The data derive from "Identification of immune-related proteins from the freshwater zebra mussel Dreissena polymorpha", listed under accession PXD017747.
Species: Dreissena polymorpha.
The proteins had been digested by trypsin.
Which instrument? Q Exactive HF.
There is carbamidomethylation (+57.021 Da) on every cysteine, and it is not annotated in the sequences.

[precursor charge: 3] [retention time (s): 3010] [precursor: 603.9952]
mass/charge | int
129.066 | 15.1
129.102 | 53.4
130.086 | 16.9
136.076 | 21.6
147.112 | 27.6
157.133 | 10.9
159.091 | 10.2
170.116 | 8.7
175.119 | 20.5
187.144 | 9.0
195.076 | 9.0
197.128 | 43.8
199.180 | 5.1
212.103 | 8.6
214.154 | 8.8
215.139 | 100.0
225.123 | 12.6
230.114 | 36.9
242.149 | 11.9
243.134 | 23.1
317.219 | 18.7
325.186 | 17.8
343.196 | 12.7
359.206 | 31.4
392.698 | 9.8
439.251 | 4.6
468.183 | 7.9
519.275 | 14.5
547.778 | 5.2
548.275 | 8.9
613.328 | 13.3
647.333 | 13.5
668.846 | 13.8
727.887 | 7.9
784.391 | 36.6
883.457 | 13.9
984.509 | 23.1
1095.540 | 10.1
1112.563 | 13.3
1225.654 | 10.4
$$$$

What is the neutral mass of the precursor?
1808.964 Da, found by subtracting 1.00728 from the m/z and multiplying the difference by 3.

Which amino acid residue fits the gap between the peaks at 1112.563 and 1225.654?
Between the peaks lies a gap of 113.091, matching leucine or isoleucine (L/I), for which the residue mass is 113.084.

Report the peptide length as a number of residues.
Its length is 16 residues.

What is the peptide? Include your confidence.
EILTQIQTVHQSDGIK
Probability correct: 0.99

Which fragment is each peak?
y1 +K 147.11 | y3 +GI 317.22 | y5 +SD 519.28 | y6 +Q 647.33 | y7 +H 784.39 | y7++ 392.70 | y8 +V 883.46 | y9 +T 984.51 | y10 +Q 1112.56 | y11 +I 1225.65 | y11++ 613.33 | y13++ +TQ 727.89 | b2 +EI 243.13 | y1-H2O 129.10 | y1-NH3 130.09 | y10-NH3 1095.54 | y10-H2O++ 547.78 | y10-NH3++ 548.28 | y12-NH3++ 668.85 | b2-H2O 225.12 | b4-H2O 439.25 | a2 215.14 | internal TQ-H2O 212.10 | internal QI-CO 214.15 | internal TQ 230.11 | internal QI 242.15 | internal LTQ-H2O 325.19 | internal LTQ 343.20 | internal HQSD 468.18